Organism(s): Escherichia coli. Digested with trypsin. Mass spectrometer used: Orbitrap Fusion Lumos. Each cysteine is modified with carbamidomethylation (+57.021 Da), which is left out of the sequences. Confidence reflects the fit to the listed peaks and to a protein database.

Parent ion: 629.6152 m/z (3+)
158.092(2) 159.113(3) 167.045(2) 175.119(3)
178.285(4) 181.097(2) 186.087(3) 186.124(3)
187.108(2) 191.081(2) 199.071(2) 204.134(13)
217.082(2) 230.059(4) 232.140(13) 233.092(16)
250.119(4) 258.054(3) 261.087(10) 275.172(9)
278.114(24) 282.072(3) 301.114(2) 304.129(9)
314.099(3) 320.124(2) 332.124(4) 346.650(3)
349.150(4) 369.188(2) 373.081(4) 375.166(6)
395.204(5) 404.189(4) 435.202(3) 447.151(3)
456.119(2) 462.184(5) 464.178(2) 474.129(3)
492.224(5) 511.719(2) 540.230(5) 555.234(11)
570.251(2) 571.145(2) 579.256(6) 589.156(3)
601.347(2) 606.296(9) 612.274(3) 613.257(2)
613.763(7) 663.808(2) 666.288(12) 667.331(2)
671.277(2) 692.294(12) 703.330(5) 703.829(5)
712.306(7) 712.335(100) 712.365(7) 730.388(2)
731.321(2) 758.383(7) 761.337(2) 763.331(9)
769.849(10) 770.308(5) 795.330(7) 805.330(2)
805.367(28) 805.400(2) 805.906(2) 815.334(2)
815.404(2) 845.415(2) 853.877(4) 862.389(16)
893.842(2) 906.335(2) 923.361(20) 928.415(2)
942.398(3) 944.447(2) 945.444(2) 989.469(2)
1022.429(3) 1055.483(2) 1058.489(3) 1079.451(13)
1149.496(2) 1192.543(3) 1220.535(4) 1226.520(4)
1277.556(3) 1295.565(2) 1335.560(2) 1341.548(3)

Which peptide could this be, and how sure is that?
  YNADPDRLFESSGCAGK: 99%

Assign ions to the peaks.
int NA-CO 158.092
int NA 186.087
y2-H2O 186.124
y2-NH3 187.108
int ES-H2O 199.071
y2 204.134
int ES 217.082
a2 250.119
b2-NH3 261.087
y3 275.172
b2 278.114
int NAD 301.114
b3-NH3 332.124
b3 349.150
int PDR 369.188
y4 435.202
b4-NH3 447.151
b4 464.178
y5 492.224
y6 579.256
y11²⁺ 606.296
y12²⁺ 663.808
y7 666.288
y13-H2O²⁺ 703.330
y13-NH3²⁺ 703.829
y13²⁺ 712.335
int PDRLFE 758.383
y14-NH3²⁺ 761.337
y14²⁺ 769.849
y8 795.330
y15²⁺ 805.367
b7-NH3 815.334
y16-NH3²⁺ 853.877
y16²⁺ 862.389
b8-NH3 928.415
y9 942.398
b8 945.444
y10 1055.483

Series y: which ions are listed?
y2, y3, y4, y5, y6, y7, y8, y9, y10, y11, y12, y13, y14, y15 and y16.

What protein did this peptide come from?
Quinone-dependent D-lactate dehydrogenase (dld, P06149), residues 243 to 259.

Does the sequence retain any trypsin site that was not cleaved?
1 missed, following R7.

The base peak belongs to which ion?
Peak m/z 712.335 -> y13²⁺: the last 13 residues (PDRLFESSGCAGK), charge 2+.